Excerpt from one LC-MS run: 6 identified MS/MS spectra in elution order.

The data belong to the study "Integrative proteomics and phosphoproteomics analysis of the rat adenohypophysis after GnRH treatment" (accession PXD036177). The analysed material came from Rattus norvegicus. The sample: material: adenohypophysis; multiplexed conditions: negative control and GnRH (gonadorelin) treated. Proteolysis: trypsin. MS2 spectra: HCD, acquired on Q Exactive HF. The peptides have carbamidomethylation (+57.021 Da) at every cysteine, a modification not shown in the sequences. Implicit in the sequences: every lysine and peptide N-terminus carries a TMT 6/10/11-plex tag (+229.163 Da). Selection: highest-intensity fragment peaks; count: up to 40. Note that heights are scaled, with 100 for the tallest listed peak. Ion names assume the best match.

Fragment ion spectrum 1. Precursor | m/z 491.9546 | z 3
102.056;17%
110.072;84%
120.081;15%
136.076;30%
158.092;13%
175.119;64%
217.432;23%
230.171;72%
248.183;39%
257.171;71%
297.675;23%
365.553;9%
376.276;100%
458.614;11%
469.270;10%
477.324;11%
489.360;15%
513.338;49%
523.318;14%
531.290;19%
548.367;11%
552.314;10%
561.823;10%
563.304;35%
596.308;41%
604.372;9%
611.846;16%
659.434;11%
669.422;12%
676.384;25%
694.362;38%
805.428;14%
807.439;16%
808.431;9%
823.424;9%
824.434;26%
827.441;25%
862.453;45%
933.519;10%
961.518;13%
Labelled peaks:
376.276,y1
110.072,Imm-H
230.171,intact tag
257.171,y2++
513.338,y2
862.453,b6
563.304,b3
676.384,b4
102.056,Imm-E
120.081,Imm-F
805.428,b5
961.518,b7
669.422,y4
933.519,a7
First choice: FGELEGVHK, probability 99%

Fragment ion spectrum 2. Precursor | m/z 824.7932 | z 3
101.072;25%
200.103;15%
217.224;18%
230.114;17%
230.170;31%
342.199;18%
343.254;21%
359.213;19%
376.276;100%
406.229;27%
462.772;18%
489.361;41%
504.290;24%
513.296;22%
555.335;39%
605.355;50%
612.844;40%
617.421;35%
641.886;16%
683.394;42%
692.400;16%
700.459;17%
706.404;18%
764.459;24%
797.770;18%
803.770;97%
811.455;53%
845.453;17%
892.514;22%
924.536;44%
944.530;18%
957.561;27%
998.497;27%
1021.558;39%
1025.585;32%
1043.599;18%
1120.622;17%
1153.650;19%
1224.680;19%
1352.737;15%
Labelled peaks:
376.276,y1
811.455,b5
924.536,b6
683.394,b4
489.361,y2
1021.558,y6
555.335,b3
617.421,y3
1025.585,b7
230.170,intact tag
957.561,y6-CH4SO
101.072,Imm-Q
764.459,y4
892.514,y5
1153.650,b8
359.213,b1
1224.680,b9
230.114,int. TQ
1120.622,y7
700.459,y4-CH4SO
1352.737,b10
200.103,int. QA
First choice: EPVQQLTQAQVEQM(+15.99)QLK, probability 99%

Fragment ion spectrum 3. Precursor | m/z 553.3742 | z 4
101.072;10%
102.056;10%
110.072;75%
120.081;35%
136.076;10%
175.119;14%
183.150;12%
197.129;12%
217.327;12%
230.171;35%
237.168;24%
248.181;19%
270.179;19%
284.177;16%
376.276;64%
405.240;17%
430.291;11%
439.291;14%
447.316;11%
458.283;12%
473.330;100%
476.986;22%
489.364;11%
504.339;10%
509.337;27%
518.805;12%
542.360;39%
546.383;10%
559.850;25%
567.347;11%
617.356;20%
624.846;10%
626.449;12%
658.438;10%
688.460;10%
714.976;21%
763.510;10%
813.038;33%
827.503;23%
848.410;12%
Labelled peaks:
473.330,y2
376.276,y1
542.360,b8+++
230.171,intact tag
813.038,b8++
509.337,b7+++
237.168,y2++
476.986,b6+++
714.976,b6++
439.291,b5+++
197.129,int. PV
102.056,Imm-E
658.438,b5++
First choice: KLKEELPVIPK, probability 99%

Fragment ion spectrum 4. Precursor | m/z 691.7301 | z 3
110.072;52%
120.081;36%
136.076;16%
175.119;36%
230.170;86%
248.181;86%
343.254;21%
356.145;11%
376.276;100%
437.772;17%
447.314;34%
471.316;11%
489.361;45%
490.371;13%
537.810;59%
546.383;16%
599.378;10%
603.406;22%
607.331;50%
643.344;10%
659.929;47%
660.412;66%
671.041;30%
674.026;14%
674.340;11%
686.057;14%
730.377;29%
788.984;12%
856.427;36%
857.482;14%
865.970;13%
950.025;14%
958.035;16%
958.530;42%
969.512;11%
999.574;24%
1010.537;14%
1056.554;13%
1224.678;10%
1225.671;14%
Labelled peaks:
230.170,intact tag
537.810,y7++
175.119,y1
999.574,b7
343.254,b1
437.772,y5++
686.057,p-NH3+++
950.025,b13++
865.970,y13++
471.316,b2
599.378,b3
First choice: LQQALTDAENEVKR, probability 90%

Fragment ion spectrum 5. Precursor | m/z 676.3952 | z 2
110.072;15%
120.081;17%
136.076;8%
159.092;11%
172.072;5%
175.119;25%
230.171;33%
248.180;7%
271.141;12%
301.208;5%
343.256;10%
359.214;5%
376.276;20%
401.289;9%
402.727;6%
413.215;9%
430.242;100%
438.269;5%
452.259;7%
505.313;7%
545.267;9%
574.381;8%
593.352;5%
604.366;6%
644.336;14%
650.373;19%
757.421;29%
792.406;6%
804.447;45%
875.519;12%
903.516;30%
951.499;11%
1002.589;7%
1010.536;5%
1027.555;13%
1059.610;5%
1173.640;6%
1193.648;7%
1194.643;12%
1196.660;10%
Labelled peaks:
230.171,intact tag
175.119,y1
120.081,Imm-F
951.499,b7
401.289,y3
301.208,b1
First choice: AFSLTSDLIR, probability 90%
Probable second peptide in the scan: LYSGPGVVGNVLVDPSAR, 3+, precursor 677.05. Ions: y4 430.242, y5 545.267, b3 593.352, y6 644.336, b4 650.373, y7 757.421, b6 804.447, b7 903.516, y10 1027.555, b9 1059.610, b10 1173.640

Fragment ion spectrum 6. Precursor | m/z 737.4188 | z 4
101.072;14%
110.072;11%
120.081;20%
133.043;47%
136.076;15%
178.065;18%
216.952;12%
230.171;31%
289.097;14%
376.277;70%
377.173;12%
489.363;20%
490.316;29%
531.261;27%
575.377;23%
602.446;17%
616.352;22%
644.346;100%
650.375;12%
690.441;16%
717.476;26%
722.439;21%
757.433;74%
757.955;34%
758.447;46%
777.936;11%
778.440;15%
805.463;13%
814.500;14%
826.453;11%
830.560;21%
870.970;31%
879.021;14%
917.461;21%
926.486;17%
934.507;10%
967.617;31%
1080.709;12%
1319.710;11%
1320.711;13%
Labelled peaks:
376.277,y1
757.955,b10++
230.171,intact tag
490.316,y2
722.439,b9++
690.441,y4
101.072,Imm-Q
814.500,b11++
879.021,b12++
805.463,y5
934.507,y6
First choice: KTPM(+15.99)GIILDALEQQEDSINK, probability 90%
Probable second peptide in the scan: EDGILCCQGECQWLHLDLIK, 4+, precursor 737.13. Ions: y2 489.363, b3 531.261, y3 602.446, b4 644.346, y4 717.476, b5 757.433, y5 830.560, b6 917.461, y6 967.617